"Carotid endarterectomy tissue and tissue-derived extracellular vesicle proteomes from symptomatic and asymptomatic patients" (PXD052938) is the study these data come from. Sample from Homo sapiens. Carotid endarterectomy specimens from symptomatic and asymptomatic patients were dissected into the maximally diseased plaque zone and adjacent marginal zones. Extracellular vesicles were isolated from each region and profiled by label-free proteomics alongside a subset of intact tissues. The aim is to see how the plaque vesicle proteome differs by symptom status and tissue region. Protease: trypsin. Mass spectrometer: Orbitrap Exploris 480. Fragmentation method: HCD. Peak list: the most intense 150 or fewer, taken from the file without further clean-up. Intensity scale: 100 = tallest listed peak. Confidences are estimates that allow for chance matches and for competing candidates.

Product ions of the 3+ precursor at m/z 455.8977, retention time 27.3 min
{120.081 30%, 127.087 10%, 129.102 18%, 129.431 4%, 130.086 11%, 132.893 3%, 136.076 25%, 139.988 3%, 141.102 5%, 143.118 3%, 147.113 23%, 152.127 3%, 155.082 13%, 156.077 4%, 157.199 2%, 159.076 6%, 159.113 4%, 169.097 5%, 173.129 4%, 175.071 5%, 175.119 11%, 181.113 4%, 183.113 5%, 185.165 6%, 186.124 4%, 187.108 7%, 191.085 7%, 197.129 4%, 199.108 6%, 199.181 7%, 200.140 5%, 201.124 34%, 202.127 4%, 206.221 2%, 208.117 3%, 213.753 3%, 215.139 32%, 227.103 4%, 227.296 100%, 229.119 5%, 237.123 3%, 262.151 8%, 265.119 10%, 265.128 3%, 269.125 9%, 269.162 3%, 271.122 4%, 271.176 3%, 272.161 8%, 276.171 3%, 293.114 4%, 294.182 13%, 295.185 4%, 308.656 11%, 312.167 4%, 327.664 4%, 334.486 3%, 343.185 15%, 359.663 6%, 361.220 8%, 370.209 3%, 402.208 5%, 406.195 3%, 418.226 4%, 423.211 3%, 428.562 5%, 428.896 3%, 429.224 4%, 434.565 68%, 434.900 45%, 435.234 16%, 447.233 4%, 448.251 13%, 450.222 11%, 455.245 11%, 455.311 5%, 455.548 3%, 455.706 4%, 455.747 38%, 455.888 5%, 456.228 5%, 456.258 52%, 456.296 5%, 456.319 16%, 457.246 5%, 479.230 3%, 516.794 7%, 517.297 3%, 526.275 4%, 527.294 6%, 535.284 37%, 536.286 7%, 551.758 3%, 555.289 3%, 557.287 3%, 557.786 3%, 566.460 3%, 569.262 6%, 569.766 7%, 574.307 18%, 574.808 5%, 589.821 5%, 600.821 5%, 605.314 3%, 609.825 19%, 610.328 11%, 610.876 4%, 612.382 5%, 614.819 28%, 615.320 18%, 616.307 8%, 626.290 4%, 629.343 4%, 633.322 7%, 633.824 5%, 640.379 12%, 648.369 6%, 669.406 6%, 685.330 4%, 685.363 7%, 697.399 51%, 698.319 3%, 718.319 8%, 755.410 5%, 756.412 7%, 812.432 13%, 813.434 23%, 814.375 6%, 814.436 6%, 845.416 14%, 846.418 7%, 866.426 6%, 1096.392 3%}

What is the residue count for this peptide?
It has 12 residues.

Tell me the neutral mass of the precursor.
Subtract 1.00728 from the m/z and multiply the result by 3: 1364.671 Da.

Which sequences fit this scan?
M(ox)AN(deam)RDLLSSVSR
P(correct): 99%
Lower-ranked matches: -

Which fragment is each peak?
155.08 [b_2-CH4SO]; 175.12 [y_1]; 181.11 [y_3^2+]; 191.09 [a_2]; 262.15 [y_2]; 359.66 [b_6^2+]; 361.22 [y_3]; 434.57 [parent-CH4SO^3+]; 434.90 [parent-CH4SO^3+ isotope]; 435.23 [parent-CH4SO^3+ 2nd isotope]; 448.25 [y_4]; 450.22 [parent-NH3^3+]; 516.79 [y_9^2+]; 517.30 [y_9^2+ isotope]; 535.28 [y_5]; 536.29 [y_5 isotope]; 574.31 [y_10^2+]; 574.81 [y_10^2+ isotope]; 600.82 [y_11-H2O^2+]; 609.83 [y_11^2+]; 610.33 [y_11^2+ isotope]; 648.37 [y_6]; 718.32 [b_6]; 814.38 [b_7-NH3]

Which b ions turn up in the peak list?
b6.

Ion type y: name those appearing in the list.
y1, y2, y3, y4, y5, y6, y9, y10 and y11.